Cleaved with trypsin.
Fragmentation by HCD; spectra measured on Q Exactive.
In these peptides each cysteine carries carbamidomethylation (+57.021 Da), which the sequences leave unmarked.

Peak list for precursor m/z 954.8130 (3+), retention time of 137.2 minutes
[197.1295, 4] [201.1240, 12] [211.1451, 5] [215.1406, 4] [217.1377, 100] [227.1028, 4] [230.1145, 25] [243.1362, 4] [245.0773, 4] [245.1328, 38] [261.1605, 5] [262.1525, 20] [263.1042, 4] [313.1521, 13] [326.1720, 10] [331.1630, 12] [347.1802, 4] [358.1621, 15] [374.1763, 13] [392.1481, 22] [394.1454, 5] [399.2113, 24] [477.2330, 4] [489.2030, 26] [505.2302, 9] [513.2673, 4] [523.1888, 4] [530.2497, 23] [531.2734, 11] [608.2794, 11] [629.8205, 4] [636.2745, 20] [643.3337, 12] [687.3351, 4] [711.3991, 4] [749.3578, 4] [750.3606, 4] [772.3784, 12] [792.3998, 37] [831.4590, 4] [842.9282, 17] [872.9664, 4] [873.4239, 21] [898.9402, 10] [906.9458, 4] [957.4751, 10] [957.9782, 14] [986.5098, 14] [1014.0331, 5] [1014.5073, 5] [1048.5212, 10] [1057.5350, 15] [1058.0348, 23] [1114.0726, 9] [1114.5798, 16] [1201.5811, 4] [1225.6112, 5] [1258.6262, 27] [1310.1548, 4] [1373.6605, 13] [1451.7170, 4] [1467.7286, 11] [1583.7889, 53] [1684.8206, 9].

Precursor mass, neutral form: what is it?
M = (m/z − 1.00728) × 3 = 2861.417 Da.

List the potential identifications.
{"MIEDFISLTQTPLDGSQLTEIMHSR": "99%"}

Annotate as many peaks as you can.
y2 at 262.1525 | y3 at 399.2113 | y4 at 530.2497 | y5 at 643.3337 | y6 at 772.3784 | y7 at 873.4239 | y8 at 986.5098 | y9 at 1114.5798 | y10 at 1201.5811 | y11 at 1258.6262 | y11(2+) at 629.8205 | y12 at 1373.6605 | y12(2+) at 687.3351 | y14 at 1583.7889 | y14(2+) at 792.3998 | y15 at 1684.8206 | y15(2+) at 842.9282 | y16(2+) at 906.9458 | y17(2+) at 957.4751 | y18(2+) at 1014.0331 | y19(2+) at 1057.5350 | y20(2+) at 1114.0726 | b2 at 245.1328 | b3 at 374.1763 | b4 at 489.2030 | b5 at 636.2745 | b6 at 749.3578 | y19-18(2+) at 1048.5212 | a2 at 217.1377 | a5 at 608.2794 | internal LT-18 at 197.1295 | internal IS at 201.1240 | internal PL at 211.1451 | internal LT at 215.1406 | internal TQ at 230.1145 | internal IE at 243.1362 | internal ED at 245.0773 | internal FI at 261.1605 | internal DF at 263.1042 | internal TQT-18 at 313.1521 | internal PLD at 326.1720 | internal TQT at 331.1630 | internal IED at 358.1621 | internal EDF at 392.1481 | internal IEDF at 505.2302 | y17(2+) iso1 at 957.9782 | y19(2+) iso1 at 1058.0348